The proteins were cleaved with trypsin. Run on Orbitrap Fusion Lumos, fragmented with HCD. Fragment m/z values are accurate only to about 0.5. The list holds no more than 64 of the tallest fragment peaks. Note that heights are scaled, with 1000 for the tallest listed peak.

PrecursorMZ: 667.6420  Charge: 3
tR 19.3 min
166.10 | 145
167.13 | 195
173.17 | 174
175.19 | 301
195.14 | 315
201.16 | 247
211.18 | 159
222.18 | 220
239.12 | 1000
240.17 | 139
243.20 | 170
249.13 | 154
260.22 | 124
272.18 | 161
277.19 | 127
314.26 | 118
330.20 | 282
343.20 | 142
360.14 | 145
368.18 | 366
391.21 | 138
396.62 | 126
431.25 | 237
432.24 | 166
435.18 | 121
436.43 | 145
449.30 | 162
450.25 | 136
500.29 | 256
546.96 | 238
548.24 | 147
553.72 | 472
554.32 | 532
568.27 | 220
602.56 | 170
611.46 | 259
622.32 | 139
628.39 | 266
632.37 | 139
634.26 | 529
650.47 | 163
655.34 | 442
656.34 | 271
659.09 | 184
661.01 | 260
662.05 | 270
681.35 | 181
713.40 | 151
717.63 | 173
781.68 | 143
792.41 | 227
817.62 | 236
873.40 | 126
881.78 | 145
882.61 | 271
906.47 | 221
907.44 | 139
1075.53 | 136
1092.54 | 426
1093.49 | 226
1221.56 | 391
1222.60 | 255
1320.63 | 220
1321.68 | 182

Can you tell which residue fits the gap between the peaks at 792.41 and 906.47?
The difference is 114.06, which corresponds to asparagine (N), residue mass 114.04.

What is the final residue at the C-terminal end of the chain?
Arginine (R)

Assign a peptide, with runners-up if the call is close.
THEAEIVEGENHTYCIR
Reliability: confident, 99%

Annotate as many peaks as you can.
y1 = 175.19 | a2 = 211.18 | b2 = 239.12 | b3 = 368.18 | y3 = 391.21 | y9^2 = 546.96 | b10^2 = 548.24 | y4 = 554.32 | b5 = 568.27 | y10^2 = 611.46 | y16^3 = 634.26 | y5 = 655.34 | y11^2 = 661.01 | b6 = 681.35 | y12^2 = 717.63 | y6 = 792.41 | y14^2 = 817.62 | y7 = 906.47 | y7 iso1 = 907.44 | y9-NH3 = 1075.53 | y9 = 1092.54 | y9 iso1 = 1093.49 | y10 = 1221.56 | y10 iso1 = 1222.60 | y11 = 1320.63 | y11 iso1 = 1321.68